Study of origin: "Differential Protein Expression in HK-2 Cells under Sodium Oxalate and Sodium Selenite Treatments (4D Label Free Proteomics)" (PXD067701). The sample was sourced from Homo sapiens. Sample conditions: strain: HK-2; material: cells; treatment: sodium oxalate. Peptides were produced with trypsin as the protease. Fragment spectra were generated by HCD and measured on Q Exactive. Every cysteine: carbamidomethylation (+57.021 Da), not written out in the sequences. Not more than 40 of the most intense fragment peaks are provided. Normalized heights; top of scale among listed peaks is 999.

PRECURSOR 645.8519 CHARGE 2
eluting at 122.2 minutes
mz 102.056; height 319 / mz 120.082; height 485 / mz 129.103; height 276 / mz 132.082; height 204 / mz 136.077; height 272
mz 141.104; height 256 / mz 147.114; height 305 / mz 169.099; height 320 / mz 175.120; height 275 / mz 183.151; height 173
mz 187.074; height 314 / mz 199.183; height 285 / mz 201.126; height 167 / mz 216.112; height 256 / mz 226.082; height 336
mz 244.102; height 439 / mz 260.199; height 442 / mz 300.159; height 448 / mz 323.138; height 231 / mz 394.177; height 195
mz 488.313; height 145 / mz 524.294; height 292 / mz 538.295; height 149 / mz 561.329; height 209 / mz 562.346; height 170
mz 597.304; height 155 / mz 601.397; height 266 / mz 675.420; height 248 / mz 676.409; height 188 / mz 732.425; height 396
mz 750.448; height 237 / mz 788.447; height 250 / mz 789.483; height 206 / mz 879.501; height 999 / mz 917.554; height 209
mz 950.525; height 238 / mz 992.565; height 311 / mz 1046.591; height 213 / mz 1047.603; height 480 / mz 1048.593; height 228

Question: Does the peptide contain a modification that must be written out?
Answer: No, none to report.

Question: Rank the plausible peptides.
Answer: ENPAFMLLDLK (very strong)

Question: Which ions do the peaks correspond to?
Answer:
147.114 → y1
260.199 → y2
488.313 → y4
601.397 → y5
732.425 → y6
879.501 → y7
950.525 → y8
1047.603 → y9
524.294 → y9++
129.103 → y1-H2O
226.082 → b2-H2O
323.138 → b3-H2O
394.177 → b4-H2O
102.056 → a1
141.104 → internal-PA-CO
169.099 → internal-PA
120.082 → imm F

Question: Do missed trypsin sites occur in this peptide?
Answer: It has none.

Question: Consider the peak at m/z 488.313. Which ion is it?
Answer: That peak, m/z 488.313, is y4: the last 4 residues (LDLK), charge 1+.

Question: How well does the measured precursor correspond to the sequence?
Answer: The error is +15.7 ppm relative to the theoretical m/z of 645.8418.

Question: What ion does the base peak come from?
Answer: m/z 879.501 is due to y7, that is, the last 7 residues (FMLLDLK), charge 1+.